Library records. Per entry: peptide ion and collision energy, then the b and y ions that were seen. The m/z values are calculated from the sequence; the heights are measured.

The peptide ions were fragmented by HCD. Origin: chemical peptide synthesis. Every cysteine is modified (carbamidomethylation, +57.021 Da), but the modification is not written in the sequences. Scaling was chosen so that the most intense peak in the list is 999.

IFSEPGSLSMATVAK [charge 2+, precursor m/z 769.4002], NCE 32
<peaks>
147.113   70 y(1)+
218.150   70 y(2)+
261.160   460 b(2)+
317.218   30 y(3)+
348.192   190 b(3)+
418.266   70 y(4)+
477.234   40 b(4)+
489.303   70 y(5)+
531.287   420 y(11)++
620.344   60 y(6)+
707.376   160 y(7)+
820.460   70 y(8)+
907.492   70 y(9)+
964.513   120 y(10)+
1049.497   50 b(10)+
1061.566   999 y(11)+
1190.609   40 y(12)+
1277.641   280 y(13)+
1424.709   30 y(14)+
</peaks>

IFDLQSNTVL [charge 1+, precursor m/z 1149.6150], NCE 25
<peaks>
261.160   78 b(2)+
376.187   721 b(3)+
446.261   22 y(4)+
489.271   355 b(4)+
533.293   55 y(5)+
617.329   999 b(5)+
661.352   244 y(6)+
704.361   422 b(6)+
774.436   67 y(7)+
818.404   400 b(7)+
889.463   44 y(8)+
919.452   932 b(8)+
1018.520   777 b(9)+
</peaks>

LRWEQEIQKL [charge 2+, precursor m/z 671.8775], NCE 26
<peaks>
132.102   20 y(1)+
260.197   420 y(2)+
270.192   30 b(2)+
388.255   110 y(3)+
421.711   120 b(6)++
478.253   50 b(7)++
501.340   40 y(4)+
542.283   40 b(8)++
585.314   70 b(4)+
606.330   80 b(9)++
615.336   290 y(9)++
630.382   20 y(5)+
713.373   100 b(5)+
758.441   30 y(6)+
842.416   410 b(6)+
955.500   629 b(7)+
1073.563   50 y(8)+
1083.558   999 b(8)+
1211.653   30 b(9)+
</peaks>

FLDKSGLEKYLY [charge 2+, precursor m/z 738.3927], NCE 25
<peaks>
182.081   60 y(1)+
261.160   120 b(2)+
295.165   140 y(2)+
376.187   80 b(3)+
458.229   40 y(3)+
504.282   60 b(4)+
509.782   50 b(9)++
550.803   60 y(9)++
586.324   60 y(4)+
591.314   410 b(5)+
608.316   140 y(10)++
647.856   999 b(11)++
664.858   50 y(11)++
715.366   70 y(5)+
761.419   90 b(7)+
828.450   20 y(6)+
885.472   80 y(7)+
890.462   150 b(8)+
972.504   150 y(8)+
1018.557   200 b(9)+
1181.620   130 b(10)+
1215.626   110 y(10)+
1294.704   40 b(11)+
</peaks>

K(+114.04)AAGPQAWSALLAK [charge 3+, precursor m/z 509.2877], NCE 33
<peaks>
147.113   100 y(1)+
218.150   220 y(2)+
221.624   10 b(4)++
270.150   80 b(5)++
314.182   120 b(2)+
331.234   200 y(3)+
334.180   160 b(6)++
369.698   50 b(7)++
385.219   150 b(3)+
394.737   40 y(7)++
442.241   899 b(4)+
444.318   160 y(4)+
462.738   10 b(8)++
506.254   10 b(9)++
515.355   270 y(5)+
539.294   160 b(5)+
542.811   20 y(10)++
571.322   30 y(11)++
602.387   999 y(6)+
642.359   60 y(13)++
667.352   360 b(6)+
738.389   470 b(7)+
788.466   509 y(7)+
859.504   360 y(8)+
987.562   30 y(9)+
</peaks>

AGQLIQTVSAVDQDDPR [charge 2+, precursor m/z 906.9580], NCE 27
<peaks>
129.066   20 b(2)+
175.119   30 y(1)+
257.124   420 b(3)+
272.172   999 y(2)+
370.208   509 b(4)+
387.199   40 y(3)+
483.293   280 b(5)+
502.226   30 y(4)+
611.351   90 b(6)+
630.284   120 y(5)+
712.399   60 b(7)+
745.311   200 y(6)+
811.467   80 b(8)+
844.380   160 y(7)+
871.439   10 y(16)++
915.417   190 y(8)+
969.536   10 b(10)+
1002.449   689 y(9)+
1068.605   20 b(11)+
1101.517   290 y(10)+
1202.565   400 y(11)+
1330.623   569 y(12)+
1426.717   20 b(14)+
1443.707   190 y(13)+
1541.744   20 b(15)+
1556.792   30 y(14)+
</peaks>